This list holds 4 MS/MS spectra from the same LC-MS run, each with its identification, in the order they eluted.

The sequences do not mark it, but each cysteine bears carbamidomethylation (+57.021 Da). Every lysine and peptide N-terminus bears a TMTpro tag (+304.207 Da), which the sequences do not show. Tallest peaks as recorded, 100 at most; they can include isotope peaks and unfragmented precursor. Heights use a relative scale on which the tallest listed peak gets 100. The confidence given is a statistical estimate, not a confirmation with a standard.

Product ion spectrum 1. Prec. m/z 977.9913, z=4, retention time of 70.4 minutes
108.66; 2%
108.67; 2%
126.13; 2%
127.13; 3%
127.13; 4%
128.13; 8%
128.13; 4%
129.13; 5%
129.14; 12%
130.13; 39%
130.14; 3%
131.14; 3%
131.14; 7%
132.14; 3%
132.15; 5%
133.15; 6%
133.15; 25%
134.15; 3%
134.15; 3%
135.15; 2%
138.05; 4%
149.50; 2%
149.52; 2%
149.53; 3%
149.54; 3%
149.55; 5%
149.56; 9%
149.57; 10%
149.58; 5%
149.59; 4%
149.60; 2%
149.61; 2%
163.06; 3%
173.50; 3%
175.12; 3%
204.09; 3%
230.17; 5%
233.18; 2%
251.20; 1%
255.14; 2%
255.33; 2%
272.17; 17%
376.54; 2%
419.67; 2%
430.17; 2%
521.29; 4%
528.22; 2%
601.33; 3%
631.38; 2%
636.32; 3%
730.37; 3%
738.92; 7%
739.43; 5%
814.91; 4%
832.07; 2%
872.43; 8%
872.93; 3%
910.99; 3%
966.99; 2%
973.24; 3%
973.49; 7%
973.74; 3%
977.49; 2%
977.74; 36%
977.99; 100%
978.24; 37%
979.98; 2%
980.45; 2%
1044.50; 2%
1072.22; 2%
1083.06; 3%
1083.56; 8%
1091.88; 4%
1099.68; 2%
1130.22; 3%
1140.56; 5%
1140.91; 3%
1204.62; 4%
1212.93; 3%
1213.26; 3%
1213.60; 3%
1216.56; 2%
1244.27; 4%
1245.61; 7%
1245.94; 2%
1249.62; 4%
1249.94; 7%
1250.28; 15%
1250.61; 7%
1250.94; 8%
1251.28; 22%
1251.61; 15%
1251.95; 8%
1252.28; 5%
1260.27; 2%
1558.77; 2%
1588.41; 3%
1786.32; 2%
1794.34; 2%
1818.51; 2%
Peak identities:
mz,ion
126.13,reporter ion
127.13,reporter ion
127.13,reporter ion
128.13,reporter ion
128.13,reporter ion
129.13,reporter ion
129.14,reporter ion
130.13,reporter ion
130.14,reporter ion
131.14,reporter ion
131.14,reporter ion
132.14,reporter ion
132.15,reporter ion
133.15,reporter ion
133.15,reporter ion
134.15,reporter ion
134.15,reporter ion
135.15,reporter ion
175.12,y1
255.14,y2-17
272.17,y2
521.29,b2
601.33,y5
631.38,y8^2
636.32,b3
730.37,y6
738.92,y10^2
739.43,y10^2 M+1
814.91,b9^2
872.43,b10^2
872.93,b10^2 M+1
910.99,y13^2
966.99,y14-17^2
973.24,prec-18^4
973.49,prec-17^4
973.74,prec-17^4 M+1
977.74,prec^4
977.99,prec^4 M+1
978.24,prec^4 M+2
979.98,b12^2
980.45,b6
1044.50,b13^2
1083.06,y16^2
1083.56,y16^2 M+1
1140.56,y17^2
1212.93,b24^3
1216.56,b16^2
Candidates, best first:
- TDDSQEKTDDSQETQDSQKVELSEPR with an M+1 precursor, almost certain, 99%
Modified residues: only the fixed ones; Monoisotopic mass: 3906.9388 Da; Cleavages seen: 13 of 25; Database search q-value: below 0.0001; Protein's organism: Mus musculus

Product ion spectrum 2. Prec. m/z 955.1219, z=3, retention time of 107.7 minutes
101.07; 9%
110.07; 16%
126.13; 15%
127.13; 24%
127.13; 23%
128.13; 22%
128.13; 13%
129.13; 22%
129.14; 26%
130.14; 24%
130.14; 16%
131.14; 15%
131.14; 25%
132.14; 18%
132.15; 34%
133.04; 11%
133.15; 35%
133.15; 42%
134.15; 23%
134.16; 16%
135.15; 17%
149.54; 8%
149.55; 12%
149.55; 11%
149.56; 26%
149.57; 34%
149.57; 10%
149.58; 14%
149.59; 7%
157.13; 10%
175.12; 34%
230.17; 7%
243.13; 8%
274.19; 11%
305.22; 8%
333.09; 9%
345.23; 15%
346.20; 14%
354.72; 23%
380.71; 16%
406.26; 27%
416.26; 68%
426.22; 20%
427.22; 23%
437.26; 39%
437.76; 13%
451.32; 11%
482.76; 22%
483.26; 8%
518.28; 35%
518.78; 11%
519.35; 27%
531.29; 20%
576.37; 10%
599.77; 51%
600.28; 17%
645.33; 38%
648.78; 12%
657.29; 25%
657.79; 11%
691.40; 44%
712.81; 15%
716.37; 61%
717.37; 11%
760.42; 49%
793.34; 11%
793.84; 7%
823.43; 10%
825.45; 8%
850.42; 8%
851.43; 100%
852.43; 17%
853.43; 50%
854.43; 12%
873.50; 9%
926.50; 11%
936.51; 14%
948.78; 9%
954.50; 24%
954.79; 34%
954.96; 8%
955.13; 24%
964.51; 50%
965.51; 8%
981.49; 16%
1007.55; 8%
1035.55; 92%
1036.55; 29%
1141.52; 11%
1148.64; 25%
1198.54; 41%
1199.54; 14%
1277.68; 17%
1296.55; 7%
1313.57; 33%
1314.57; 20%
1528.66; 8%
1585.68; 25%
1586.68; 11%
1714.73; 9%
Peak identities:
mz,ion
101.07,imm(Q)
110.07,imm(H)
126.13,reporter ion
127.13,reporter ion
127.13,reporter ion
128.13,reporter ion
128.13,reporter ion
129.13,reporter ion
129.14,reporter ion
130.14,reporter ion
130.14,reporter ion
131.14,reporter ion
131.14,reporter ion
132.14,reporter ion
132.15,reporter ion
133.04,imm(C(cam))
133.15,reporter ion
133.15,reporter ion
134.15,reporter ion
134.16,reporter ion
135.15,reporter ion
175.12,y1
243.13,int LE
274.19,y2
305.22,intact tag
333.09,int GDC
345.23,y3
406.26,b1
416.26,y4
427.22,y8^2
519.35,b2
531.29,y5
576.37,b3
599.77,y11^2
600.28,y11^2 M+1
645.33,y6
648.78,y12-17^2
657.29,y12^2
657.79,y12^2 M+1
691.40,b4
712.81,y13-17^2
716.37,y7
717.37,y7 M+1
793.34,y15^2
793.84,y15^2 M+1
823.43,a5
851.43,b5
852.43,b5 M+1
853.43,y8
854.43,y8 M+1
936.51,a6
948.78,prec-18^3
954.79,prec^3
955.13,prec^3 M+1
964.51,b6
965.51,b6 M+1
981.49,y9
1007.55,a7
1035.55,b7
1036.55,b7 M+1
1141.52,y10
1148.64,b8
1198.54,y11
1199.54,y11 M+1
1277.68,b9
1296.55,y12-17
1313.57,y12
1314.57,y12 M+1
1528.66,y14
1585.68,y15
1586.68,y15 M+1
1714.73,y16
Candidates, best first:
- TLGDCLALEGSQN[Deamidated]GCQHANDAAVR with an M+1 precursor, highly likely, 90%
Modified residues: deamidation on N13; Monoisotopic mass: 2861.3357 Da; Cleavages seen: 22 of 23; Protein's organism: Mus musculus

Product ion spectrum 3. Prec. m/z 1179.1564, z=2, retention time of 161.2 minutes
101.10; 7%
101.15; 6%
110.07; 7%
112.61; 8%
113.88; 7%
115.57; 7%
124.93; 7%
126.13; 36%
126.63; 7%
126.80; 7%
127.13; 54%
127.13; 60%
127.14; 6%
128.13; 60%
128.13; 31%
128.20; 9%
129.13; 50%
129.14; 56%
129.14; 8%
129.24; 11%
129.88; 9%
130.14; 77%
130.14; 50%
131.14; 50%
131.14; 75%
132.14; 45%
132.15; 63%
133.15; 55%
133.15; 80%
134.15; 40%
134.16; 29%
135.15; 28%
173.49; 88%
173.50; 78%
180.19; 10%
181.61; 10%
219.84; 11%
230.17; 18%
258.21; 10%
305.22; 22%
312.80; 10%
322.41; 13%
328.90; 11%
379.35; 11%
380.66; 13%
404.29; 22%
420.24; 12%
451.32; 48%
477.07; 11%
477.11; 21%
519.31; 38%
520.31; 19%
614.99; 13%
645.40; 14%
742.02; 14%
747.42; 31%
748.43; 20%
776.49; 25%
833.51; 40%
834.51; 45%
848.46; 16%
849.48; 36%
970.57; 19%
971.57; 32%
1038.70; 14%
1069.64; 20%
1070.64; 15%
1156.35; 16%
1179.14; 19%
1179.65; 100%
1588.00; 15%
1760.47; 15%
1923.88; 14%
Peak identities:
mz,ion
110.07,imm(H)
126.13,reporter ion
127.13,reporter ion
127.13,reporter ion
127.14,reporter ion
128.13,reporter ion
128.13,reporter ion
129.13,reporter ion
129.14,reporter ion
129.14,reporter ion
130.14,reporter ion
130.14,reporter ion
131.14,reporter ion
131.14,reporter ion
132.14,reporter ion
132.15,reporter ion
133.15,reporter ion
133.15,reporter ion
134.15,reporter ion
134.16,reporter ion
135.15,reporter ion
305.22,intact tag
404.29,b1
451.32,y1
519.31,b2
520.31,b2 M+1
747.42,b4
748.43,b4 M+1
776.49,y4
833.51,y5
834.51,y5 M+1
848.46,b5
849.48,b5 M+1
970.57,y6
971.57,y6 M+1
1069.64,y7
1070.64,y7 M+1
Candidates, best first:
- VDIDTPQVDVHGPDLK with an M+1 precursor, almost certain, 99%
Modified residues: only the fixed ones; Monoisotopic mass: 2355.2931 Da; Cleavages seen: 9 of 15; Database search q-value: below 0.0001; Protein's organism: Mus musculus

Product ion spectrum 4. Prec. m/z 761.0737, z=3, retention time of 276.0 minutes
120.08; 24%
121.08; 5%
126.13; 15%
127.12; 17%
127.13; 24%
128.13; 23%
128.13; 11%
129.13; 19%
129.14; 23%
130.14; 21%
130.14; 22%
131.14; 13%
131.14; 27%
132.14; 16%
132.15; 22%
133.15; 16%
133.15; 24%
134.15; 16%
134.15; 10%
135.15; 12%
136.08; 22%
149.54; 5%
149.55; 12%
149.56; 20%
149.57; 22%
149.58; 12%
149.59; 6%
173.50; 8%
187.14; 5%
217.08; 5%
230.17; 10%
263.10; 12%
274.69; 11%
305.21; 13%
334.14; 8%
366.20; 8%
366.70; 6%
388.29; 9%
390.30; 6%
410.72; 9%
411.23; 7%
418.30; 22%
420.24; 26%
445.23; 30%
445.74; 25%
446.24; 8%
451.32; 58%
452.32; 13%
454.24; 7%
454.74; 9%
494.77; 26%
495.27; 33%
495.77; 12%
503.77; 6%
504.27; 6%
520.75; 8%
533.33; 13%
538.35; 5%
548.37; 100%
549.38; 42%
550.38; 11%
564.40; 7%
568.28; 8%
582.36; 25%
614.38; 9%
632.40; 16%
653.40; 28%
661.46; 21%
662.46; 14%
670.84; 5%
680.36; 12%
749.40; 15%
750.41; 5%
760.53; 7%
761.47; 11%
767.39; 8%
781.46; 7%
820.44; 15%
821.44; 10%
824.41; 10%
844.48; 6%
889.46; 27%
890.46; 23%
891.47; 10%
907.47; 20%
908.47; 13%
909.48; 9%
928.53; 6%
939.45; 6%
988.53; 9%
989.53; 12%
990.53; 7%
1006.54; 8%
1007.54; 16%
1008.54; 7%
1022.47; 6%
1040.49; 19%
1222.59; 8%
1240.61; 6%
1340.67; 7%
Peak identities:
mz,ion
120.08,imm(F)
121.08,imm(F) M+1
126.13,reporter ion
127.12,reporter ion
127.13,reporter ion
128.13,reporter ion
128.13,reporter ion
129.13,reporter ion
129.14,reporter ion
130.14,reporter ion
130.14,reporter ion
131.14,reporter ion
131.14,reporter ion
132.14,reporter ion
132.15,reporter ion
133.15,reporter ion
133.15,reporter ion
134.15,reporter ion
134.15,reporter ion
135.15,reporter ion
136.08,imm(Y)
305.21,intact tag
420.24,b1
451.32,y1
452.32,y1 M+1
582.36,y2
653.40,y3
680.36,b3
767.39,b4
781.46,y4
824.41,b5
928.53,y5
939.45,b6
1022.47,b7-18
1040.49,b7
1222.59,b9-18
1240.61,b9
Candidates, best first:
- DPYSGN[Deamidated]TISLFQAMK, almost certain, 99%
Modified residues: deamidation on N6; Monoisotopic mass: 2280.1957 Da; Cleavages seen: 12 of 14; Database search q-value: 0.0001; Protein's organism: Mus musculus

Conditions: Biological source: Mus musculus. The digest was prepared with trypsin. Instrument used: Orbitrap Fusion. Fragmentation used: HCD.